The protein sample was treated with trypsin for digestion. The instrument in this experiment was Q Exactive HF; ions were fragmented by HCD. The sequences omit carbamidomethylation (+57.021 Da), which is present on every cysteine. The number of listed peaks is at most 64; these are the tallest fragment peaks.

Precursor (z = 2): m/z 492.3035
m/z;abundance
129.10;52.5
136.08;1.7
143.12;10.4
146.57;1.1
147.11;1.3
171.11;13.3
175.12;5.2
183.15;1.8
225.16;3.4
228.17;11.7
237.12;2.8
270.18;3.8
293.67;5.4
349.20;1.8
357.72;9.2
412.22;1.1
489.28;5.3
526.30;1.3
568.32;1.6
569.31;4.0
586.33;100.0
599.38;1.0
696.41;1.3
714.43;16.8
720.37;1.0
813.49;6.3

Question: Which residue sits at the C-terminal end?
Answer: Arginine (R).

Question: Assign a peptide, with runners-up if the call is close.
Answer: GLVKPGGSLR
Probability correct: 0.99

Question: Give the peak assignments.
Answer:
| m/z | ion |
|---|---|
| 175.12 | y1 |
| 489.28 | y5 |
| 586.33 | y6 |
| 293.67 | y6^2 |
| 714.43 | y7 |
| 357.72 | y7^2 |
| 813.49 | y8 |
| 171.11 | b2 |
| 270.18 | b3 |
| 696.41 | b8 |
| 568.32 | y6-H2O |
| 569.31 | y6-NH3 |
| 349.20 | y7-NH3^2 |
| 143.12 | a2 |
| 228.17 | int. VK |
| 412.22 | int. PGGSL |